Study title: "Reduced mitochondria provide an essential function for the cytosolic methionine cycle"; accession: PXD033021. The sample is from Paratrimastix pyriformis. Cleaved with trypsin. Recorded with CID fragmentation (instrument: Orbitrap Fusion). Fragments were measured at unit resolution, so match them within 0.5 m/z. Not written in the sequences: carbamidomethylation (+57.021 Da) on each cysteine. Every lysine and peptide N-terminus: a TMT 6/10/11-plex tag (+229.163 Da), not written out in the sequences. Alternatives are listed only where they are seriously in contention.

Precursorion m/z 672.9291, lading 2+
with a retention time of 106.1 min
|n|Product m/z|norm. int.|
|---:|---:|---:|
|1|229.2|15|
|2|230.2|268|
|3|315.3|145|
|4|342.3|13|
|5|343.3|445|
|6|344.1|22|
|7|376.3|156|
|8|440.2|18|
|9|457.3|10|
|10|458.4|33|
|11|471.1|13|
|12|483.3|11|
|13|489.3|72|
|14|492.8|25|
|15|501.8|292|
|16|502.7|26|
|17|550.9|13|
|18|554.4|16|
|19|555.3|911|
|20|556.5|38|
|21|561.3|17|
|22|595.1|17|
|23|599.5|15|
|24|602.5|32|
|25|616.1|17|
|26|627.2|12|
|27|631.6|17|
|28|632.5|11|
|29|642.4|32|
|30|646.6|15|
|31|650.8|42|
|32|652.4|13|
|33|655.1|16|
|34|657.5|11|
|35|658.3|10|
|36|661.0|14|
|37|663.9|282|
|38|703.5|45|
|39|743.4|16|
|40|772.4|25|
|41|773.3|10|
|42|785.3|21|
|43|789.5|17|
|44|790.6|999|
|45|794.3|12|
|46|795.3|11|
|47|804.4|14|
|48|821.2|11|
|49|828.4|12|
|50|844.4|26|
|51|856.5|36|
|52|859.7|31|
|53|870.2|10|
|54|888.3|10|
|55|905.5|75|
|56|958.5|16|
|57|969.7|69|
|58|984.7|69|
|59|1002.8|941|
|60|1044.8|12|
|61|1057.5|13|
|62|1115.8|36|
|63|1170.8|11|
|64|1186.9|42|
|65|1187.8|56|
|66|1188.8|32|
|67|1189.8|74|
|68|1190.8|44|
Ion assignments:
  376.3 y1 +K
  489.3 y2 +I
  602.5 y3 +L
  703.5 y4 +T
  790.6 y5 +S
  905.5 y6 +N[Deamidated]
  1002.8 y7 +P
  501.8 y7^2
  343.3 b1 +L
  555.3 b3 +PN[Deamidated]
  642.4 b4 +S
  856.5 b6 +TL
  969.7 b7 +I
  984.7 y7-H2O
  492.8 y7-H2O^2
  315.3 a1
  663.9 precursor-H2O^2
  556.5 b3 13C
Call: LPN[Deamidated]STLIK
Conf.: 99%
Could also be: n/a
Formula: C56[13C]8H111N11[15N]2O17
Calculated mass: 1343.8430 Da
Error: +0.5 ppm
Backbone bonds with an ion: 7 of 7
Protein's organism: Paratrimastix pyriformis
Order not fixed by the main ion series: none